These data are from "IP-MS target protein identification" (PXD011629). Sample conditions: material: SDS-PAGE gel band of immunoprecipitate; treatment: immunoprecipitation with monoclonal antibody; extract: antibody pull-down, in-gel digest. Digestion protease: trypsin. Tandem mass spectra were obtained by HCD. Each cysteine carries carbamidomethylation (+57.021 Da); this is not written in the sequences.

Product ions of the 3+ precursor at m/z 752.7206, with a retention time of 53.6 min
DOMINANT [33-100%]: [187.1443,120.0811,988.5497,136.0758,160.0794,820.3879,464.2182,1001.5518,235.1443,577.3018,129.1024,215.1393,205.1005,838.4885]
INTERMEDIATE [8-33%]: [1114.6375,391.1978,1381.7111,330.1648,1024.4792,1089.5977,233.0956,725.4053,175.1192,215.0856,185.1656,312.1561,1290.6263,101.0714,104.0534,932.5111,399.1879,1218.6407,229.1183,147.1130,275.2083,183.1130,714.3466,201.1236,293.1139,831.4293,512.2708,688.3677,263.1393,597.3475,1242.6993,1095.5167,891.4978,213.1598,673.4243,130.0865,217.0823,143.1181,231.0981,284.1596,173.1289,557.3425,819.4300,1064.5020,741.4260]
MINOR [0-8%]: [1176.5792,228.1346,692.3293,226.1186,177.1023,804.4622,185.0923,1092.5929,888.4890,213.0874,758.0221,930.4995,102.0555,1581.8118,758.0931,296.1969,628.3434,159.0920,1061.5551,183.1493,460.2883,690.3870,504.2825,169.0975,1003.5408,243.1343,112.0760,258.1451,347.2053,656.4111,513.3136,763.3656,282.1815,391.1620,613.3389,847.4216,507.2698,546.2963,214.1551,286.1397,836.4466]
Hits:
- MTLDTLSIYETPSMGLLDKK (0.99)
Mods: none; Calculated mass: 2255.1429 Da; Precursor error: -1.3 ppm; Organism: Homo sapiens
Fragment annotation: 147.1130 [y1]; 275.2083 [y2]; 673.4243 [y6]; 804.4622 [y7]; 891.4978 [y8]; 988.5497 [y9]; 1089.5977 [y10]; 1218.6407 [y11]; 1381.7111 [y12]; 1581.8118 [y14]; 233.0956 [b2]; 129.1024 [y1-H2O]; 130.0865 [y1-NH3]; 215.0856 [b2-H2O]; 205.1005 [a2]; 286.1397 [int. TPS]; 312.1561 [int. TLD-H2O]; 330.1648 [int. TLD]; 102.0555 [E immonium]; 104.0534 [M immonium]; 136.0758 [Y immonium]